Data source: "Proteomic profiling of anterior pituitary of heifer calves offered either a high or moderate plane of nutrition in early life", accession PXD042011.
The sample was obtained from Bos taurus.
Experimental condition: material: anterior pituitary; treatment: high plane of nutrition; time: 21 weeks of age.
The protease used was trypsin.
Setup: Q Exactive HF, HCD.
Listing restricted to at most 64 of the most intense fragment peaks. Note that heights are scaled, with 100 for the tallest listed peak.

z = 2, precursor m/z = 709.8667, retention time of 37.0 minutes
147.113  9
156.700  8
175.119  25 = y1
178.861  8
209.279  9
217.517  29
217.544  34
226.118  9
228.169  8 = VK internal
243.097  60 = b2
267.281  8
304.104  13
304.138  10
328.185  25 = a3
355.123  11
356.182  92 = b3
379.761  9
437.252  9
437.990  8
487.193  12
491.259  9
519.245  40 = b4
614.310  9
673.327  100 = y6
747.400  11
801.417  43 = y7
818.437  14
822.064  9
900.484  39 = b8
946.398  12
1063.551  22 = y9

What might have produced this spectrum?
(+42.01)-AELYVKPGNTER
Estimated confidence: near certain, 99%

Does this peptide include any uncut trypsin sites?
No missed sites.

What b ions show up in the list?
b2, b3, b4 and b8.